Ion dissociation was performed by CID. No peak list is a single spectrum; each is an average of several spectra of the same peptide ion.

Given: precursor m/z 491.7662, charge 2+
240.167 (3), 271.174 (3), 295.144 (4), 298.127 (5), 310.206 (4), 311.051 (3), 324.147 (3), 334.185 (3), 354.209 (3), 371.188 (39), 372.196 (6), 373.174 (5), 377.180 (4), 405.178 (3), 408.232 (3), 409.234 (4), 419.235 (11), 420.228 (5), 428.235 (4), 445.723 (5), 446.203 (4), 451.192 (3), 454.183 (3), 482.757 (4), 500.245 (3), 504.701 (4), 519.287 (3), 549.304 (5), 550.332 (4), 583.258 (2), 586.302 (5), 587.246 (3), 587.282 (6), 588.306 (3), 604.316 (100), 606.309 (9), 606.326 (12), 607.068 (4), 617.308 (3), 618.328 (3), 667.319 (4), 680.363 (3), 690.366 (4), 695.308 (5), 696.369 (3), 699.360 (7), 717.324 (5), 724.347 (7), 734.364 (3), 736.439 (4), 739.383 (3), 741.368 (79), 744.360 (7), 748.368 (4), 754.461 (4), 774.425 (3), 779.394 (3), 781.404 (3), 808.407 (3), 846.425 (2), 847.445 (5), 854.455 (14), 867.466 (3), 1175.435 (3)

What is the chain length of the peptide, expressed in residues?
A total of 9 residues.

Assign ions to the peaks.
271.174 y2-NH3+, 371.188 y6++, 419.235 y3+, 454.183 internal HGQM, 482.757 precursor-H2O++, 587.282 y5-NH3+, 604.316 y5+, 667.319 a7+, 695.308 b7+, 724.347 y6-NH3+, 741.368 y6+, 808.407 b8+, 854.455 y7+

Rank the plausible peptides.
GALHGQMLR (0.99)

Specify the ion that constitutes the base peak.
Ion: y5+. m/z: 604.316. Corresponds to the last 5 residues (GQMLR), charge 1+.